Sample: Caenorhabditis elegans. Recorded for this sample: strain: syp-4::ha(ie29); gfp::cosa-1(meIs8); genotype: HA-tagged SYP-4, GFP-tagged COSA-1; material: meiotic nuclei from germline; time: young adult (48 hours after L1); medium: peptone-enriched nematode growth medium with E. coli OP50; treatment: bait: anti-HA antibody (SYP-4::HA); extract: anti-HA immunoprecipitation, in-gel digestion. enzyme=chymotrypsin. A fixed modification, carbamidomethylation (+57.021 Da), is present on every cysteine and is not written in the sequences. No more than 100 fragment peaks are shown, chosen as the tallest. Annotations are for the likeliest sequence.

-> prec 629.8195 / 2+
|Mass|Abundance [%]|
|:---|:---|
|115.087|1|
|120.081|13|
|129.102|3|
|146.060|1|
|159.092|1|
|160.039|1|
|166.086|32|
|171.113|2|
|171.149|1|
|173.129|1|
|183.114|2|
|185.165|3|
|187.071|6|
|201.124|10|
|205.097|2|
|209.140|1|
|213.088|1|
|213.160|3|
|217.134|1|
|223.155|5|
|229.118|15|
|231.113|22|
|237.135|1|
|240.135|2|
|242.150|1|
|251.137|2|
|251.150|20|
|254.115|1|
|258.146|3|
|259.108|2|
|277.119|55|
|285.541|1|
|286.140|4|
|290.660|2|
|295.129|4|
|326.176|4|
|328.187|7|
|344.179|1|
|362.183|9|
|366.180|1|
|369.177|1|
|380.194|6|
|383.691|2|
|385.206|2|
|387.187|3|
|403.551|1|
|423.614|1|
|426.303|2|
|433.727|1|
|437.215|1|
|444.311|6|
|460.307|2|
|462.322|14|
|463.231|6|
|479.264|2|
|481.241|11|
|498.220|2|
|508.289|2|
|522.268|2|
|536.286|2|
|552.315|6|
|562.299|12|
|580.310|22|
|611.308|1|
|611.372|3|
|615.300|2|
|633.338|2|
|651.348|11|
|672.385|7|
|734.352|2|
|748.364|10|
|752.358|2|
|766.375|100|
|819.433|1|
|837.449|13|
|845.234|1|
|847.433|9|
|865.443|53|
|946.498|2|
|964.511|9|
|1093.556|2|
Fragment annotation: 166.086 [y1], 295.129 [y2], 251.150 [b2], 380.194 [b3], 481.241 [b4], 580.310 [b5], 290.660 [b5^2], 651.348 [b6], 326.176 [b6^2], 766.375 [b7], 383.691 [b7^2], 865.443 [b8], 964.511 [b9], 1093.556 [b10], 277.119 [y2-H2O], 362.183 [b3-H2O], 463.231 [b4-H2O], 562.299 [b5-H2O], 633.338 [b6-H2O], 748.364 [b7-H2O], 847.433 [b8-H2O], 946.498 [b9-H2O], 223.155 [a2], 552.315 [a5], 837.449 [a8], 171.113 [VA internal], 173.129 [TV-CO internal], 183.114 [TV-H2O internal], 187.071 [AD internal], 201.124 [TV internal], 229.118 [VE internal], 286.140 [VAD internal], 328.187 [VVE internal], 344.179 [LET internal], 385.206 [VADV internal], 387.187 [TVAD internal], 120.081 [F immonium]
Likeliest peptide: HLETVADVVEF
Conf.: very high, 99%
Other possibilities: none found
Modifications: none; Chemical formula: C57H87N13O19; Share of listed intensity explained: 80%; Backbone bonds with an ion: 9 of 10; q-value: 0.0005; Protein: Large ribosomal subunit protein mL50 (mrpl-50, Q22623); Species: Caenorhabditis elegans; Neutral mass: 1257.624 Da